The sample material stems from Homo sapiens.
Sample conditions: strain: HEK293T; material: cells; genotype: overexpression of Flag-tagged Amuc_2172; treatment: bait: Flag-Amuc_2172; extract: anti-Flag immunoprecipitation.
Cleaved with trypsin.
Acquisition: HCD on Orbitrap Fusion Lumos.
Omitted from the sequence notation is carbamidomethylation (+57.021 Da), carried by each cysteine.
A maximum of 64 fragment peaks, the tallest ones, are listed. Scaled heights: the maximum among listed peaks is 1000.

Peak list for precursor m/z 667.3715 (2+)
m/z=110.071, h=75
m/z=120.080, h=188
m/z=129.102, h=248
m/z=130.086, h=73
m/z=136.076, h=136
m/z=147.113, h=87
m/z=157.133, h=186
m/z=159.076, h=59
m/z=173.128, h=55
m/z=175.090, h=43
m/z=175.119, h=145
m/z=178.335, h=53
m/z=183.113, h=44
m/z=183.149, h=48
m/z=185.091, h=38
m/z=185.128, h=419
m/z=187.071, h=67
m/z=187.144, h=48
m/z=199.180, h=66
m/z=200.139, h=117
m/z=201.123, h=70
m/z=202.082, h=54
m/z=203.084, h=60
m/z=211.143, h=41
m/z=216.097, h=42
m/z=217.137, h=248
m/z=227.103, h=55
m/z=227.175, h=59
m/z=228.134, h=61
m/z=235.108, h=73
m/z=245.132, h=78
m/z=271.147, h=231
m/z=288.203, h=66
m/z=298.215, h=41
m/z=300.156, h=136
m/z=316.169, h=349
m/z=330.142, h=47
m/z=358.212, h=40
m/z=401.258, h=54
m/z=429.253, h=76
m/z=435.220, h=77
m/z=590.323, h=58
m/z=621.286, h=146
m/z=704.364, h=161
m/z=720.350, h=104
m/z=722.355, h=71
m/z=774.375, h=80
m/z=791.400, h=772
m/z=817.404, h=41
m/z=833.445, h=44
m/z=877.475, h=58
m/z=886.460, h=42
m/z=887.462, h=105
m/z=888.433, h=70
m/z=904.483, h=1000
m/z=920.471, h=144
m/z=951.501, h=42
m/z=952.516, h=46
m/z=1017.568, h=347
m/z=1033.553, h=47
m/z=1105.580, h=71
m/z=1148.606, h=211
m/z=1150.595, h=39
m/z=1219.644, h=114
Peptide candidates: {"KGMLEKIDMIR": 0.98}
PTMs: none | Matched intensity: 24% | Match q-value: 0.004 | Protein: RNA-binding protein 12 (RBM12, Q9NTZ6) | Species: Homo sapiens | Order not fixed by the main ion series: K1-G2, E5-M9
Identified fragments: 175.119 -> y1, 288.203 -> y2, 887.462 -> y7-NH3, 904.483 -> y7, 1017.568 -> y8, 1148.606 -> y9